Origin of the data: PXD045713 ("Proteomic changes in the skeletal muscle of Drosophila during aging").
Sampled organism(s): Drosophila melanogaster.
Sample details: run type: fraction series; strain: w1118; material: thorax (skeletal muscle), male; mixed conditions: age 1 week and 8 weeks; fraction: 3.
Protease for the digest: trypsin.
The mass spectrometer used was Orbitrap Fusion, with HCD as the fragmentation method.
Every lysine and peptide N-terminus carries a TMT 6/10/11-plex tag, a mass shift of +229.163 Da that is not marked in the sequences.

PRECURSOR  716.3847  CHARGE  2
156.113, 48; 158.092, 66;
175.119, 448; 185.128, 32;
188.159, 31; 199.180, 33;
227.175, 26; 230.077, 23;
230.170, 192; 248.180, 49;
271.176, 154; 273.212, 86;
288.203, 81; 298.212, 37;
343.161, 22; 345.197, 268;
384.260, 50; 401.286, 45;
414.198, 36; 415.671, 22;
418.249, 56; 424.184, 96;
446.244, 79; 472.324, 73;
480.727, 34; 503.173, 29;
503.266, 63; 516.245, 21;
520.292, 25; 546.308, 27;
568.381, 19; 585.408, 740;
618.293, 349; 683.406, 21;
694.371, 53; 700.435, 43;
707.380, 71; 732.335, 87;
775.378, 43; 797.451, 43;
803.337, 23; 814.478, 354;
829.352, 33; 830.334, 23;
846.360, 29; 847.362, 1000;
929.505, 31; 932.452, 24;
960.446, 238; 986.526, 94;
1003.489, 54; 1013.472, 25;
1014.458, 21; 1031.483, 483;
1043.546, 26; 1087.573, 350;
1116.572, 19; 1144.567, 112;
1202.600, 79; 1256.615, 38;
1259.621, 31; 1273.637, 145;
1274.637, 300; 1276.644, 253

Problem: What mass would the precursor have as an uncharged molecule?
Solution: Evaluating 2 × (m/z − 1.00728) gives 1430.755 Da.

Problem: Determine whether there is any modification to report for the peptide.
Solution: No, there is none to report.

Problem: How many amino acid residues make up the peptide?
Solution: Residues: 11.

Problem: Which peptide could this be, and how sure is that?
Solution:
* DTGDNDLAILR - 99%

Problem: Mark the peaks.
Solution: 175.119 (y1), 288.203 (y2), 401.286 (y3), 472.324 (y4), 585.408 (y5), 700.435 (y6), 814.478 (y7), 929.505 (y8), 986.526 (y9), 1087.573 (y10), 345.197 (b1), 446.244 (b2), 503.266 (b3), 618.293 (b4), 732.335 (b5), 847.362 (b6), 960.446 (b7), 1031.483 (b8), 1144.567 (b9), 158.092 (y1-NH3), 271.176 (y2-NH3), 384.260 (y3-NH3), 568.381 (y5-NH3), 683.406 (y6-NH3), 797.451 (y7-NH3), 829.352 (b6-H2O), 830.334 (b6-NH3), 1013.472 (b8-H2O), 1014.458 (b8-NH3), 418.249 (a2), 932.452 (a7), 1003.489 (a8), 1116.572 (a9), 707.380 (precursor-H2O++), 185.128 (int. LA), 199.180 (int. IL-CO), 227.175 (int. IL), 230.077 (int. DN), 298.212 (int. LAI), 343.161 (int. NDL), 414.198 (int. NDLA), 230.170 (whole tag)